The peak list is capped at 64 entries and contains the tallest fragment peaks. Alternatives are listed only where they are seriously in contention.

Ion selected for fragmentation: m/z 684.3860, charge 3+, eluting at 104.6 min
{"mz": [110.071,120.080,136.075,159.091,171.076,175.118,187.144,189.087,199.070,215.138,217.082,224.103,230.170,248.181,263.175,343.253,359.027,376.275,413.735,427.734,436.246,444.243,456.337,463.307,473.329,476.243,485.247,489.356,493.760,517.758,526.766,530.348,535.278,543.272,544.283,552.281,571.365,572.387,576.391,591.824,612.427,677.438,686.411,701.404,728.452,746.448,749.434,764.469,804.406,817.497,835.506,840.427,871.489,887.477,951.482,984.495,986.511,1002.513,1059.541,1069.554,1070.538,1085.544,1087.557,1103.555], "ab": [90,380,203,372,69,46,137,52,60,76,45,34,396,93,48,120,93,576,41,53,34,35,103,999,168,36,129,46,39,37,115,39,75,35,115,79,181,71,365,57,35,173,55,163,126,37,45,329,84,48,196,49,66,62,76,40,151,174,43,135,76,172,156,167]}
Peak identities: -
Candidates, best first: not identified
Neutral mass: 2050.136 Da

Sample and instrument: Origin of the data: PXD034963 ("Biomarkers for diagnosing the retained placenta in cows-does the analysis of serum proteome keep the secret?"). Organism(s): Bos taurus. Sample details: material: serum; time: 12-24 h after calving; mixed groups: retained placenta and physiologic puerperium samples plus pooled internal standard. Cleavage enzyme: trypsin. Mass spectrometer used: Q Exactive.